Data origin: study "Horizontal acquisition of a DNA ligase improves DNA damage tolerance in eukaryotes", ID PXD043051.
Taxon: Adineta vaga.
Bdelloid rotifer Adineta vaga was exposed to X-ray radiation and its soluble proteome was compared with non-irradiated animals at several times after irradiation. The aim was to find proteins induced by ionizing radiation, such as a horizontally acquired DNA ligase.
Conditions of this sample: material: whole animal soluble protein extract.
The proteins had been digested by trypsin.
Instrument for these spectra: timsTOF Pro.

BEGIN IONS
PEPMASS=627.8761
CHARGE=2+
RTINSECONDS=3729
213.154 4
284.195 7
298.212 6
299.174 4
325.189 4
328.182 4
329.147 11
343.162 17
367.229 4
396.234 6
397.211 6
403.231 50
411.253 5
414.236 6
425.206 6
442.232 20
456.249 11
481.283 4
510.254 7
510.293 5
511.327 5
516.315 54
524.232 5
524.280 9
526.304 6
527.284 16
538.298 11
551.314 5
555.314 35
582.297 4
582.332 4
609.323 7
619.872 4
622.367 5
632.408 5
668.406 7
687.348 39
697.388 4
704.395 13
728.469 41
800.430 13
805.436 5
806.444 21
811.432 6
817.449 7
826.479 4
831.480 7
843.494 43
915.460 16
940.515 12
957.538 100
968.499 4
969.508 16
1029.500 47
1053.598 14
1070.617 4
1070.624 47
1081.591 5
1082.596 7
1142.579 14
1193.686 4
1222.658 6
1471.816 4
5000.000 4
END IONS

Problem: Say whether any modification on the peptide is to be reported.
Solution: Modifications to report: none.

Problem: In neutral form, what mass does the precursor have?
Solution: By the relation M = (m/z − 1.00728) × 2, M is 1253.738 Da.

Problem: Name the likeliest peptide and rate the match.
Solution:
1. ALLNDVLIGQAK 0.99

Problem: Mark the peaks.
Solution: [(403.231, "y4"), (516.315, "y5"), (728.469, "y7"), (843.494, "y8"), (957.538, "y9"), (1070.617, "y10"), (298.212, "b3"), (527.284, "b5"), (940.515, "y9-17"), (1053.598, "y10-17"), (510.254, "b5-17"), (609.323, "b6-17"), (284.195, "internal-LIG"), (299.174, "internal-IGQ"), (329.147, "internal-NDV"), (343.162, "internal-LND"), (442.232, "internal-LNDV"), (456.249, "internal-LLND")]

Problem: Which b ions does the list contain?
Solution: b3 and b5.

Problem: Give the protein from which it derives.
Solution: Uncharacterized protein (EDS130_LOCUS23628, A0A814UBH4, Adineta ricciae), residues 1202 to 1213 (other genes whose proteins hold it: 9).

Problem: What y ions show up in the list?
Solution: y4, y5, y7, y8, y9 and y10.

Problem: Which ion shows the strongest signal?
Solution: The peak at m/z 957.538 belongs to y9, i.e. the last 9 residues (NDVLIGQAK), charge 1+.